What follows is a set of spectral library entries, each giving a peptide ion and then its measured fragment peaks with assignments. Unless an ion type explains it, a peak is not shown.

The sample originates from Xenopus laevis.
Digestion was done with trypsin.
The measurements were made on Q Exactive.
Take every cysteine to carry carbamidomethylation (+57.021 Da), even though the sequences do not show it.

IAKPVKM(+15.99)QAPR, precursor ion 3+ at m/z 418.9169
157.134, 18 "a2"
175.118, 5 "y1"
185.128, 7 "b2"
197.128, 7 "b4-NH3++"
272.172, 7 "y2"
325.223, 8 "internal-KPV"
341.702, 10 "y6-CH4SO++"
373.702, 9 "y6++"
397.583, 22 "p-CH4SO+++"
439.765, 58 "y8-CH4SO++"
471.764, 100 "y8++"
503.811, 22 "y9-CH4SO++"
535.812, 26 "y9++"
539.326, 8 "y10-CH4SO++"
554.305, 6 "y5-CH4SO"
571.331, 43 "y10++"
618.294, 6 "y5"
682.397, 7 "y6-CH4SO"
746.399, 7 "y6"
Assignment confidence: very strong, 99%

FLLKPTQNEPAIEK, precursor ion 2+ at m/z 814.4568
120.081, 6 "Imm-F"
129.102, 70 "y1-H2O"
147.113, 8 "y1"
169.096, 3 "internal-PA"
233.165, 25 "a2"
242.186, 43 "internal-LK"
258.145, 10 "y2-H2O"
261.160, 69 "b2"
276.155, 12 "y2"
282.180, 2 "internal-PAI"
374.243, 15 "b3"
389.240, 6 "y3"
411.226, 4 "internal-EPAI"
460.277, 2 "y4"
502.339, 3 "b4"
557.329, 27 "y5"
563.791, 11 "y10++"
570.252, 10 "internal-PTQNE"
584.823, 3 "b10++"
627.837, 20 "y11++"
684.379, 7 "y12++"
686.371, 2 "y6"
740.927, 3 "y13++"
800.410, 4 "y7"
805.450, 3 "p-H2O++"
928.476, 3 "y8"
1029.520, 5 "y9"
1071.590, 10 "b9"
1108.560, 5 "y10-H2O"
1126.570, 100 "y10"
1239.680, 5 "b11"
1254.670, 9 "y11"
1352.760, 5 "b12"
1367.770, 4 "y12"
1481.790, 2 "b13"
Assignment confidence: very strong, 99%

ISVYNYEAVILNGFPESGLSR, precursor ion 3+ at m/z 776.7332
201.124, 4 "b2"
282.181, 7 "b3-H2O"
373.195, 19 "y7++"
519.288, 12 "y5"
648.334, 5 "y6"
745.384, 100 "y7"
892.454, 7 "y8"
940.441, 8 "b8"
949.474, 19 "y9"
1021.500, 8 "b9-H2O"
1039.510, 11 "b9"
1063.520, 25 "y10"
1176.600, 10 "y11"
Assignment confidence: very strong, 99%

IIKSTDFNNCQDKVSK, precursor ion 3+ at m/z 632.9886
133.042, 5 "Imm-C(cam)"
147.113, 18 "y1"
199.180, 100 "a2"
216.134, 6 "y2-H2O"
227.175, 21 "b2"
234.145, 38 "y2"
242.187, 9 "internal-IK"
244.129, 4 "internal-DK"
304.114, 6 "internal-STD"
333.214, 10 "y3"
372.188, 3 "internal-QDK"
432.209, 9 "internal-KSTD"
442.303, 2 "b4"
461.308, 12 "y4"
489.738, 9 "y8++"
576.337, 8 "y5"
620.288, 9 "y10++"
658.381, 8 "b6"
677.809, 7 "y11++"
704.395, 10 "y6"
719.821, 9 "y12-NH3++"
728.332, 11 "y12++"
763.337, 12 "y13-NH3++"
827.383, 27 "y14-NH3++"
835.893, 83 "y14++"
864.422, 12 "y7"
883.931, 6 "y15-NH3++"
961.449, 2 "y8-NH3"
978.471, 9 "y8"
1239.580, 5 "y10"
1437.650, 3 "y12-H2O"
Assignment confidence: very strong, 99%

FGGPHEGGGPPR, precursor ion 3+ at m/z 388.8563
102.055, 2 "Imm-E"
110.072, 4 "Imm-H"
112.087, 1 "Imm-R-NH3"
120.081, 100 "Imm-F"
175.119, 6 "y1"
177.102, 5 "a2"
205.097, 4 "b2"
235.119, 4 "internal-PH"
272.171, 1 "y2"
349.161, 6 "internal-GGPH"
369.226, 1 "y3"
403.698, 10 "y8++"
452.226, 8 "y9++"
478.205, 5 "internal-PHEGG"
480.738, 6 "y10++"
483.271, 2 "y5"
500.245, 6 "y11-H2O++"
509.247, 42 "y11++"
540.289, 20 "y6"
669.332, 14 "y7"
806.391, 6 "y8"
Assignment confidence: very strong, 99%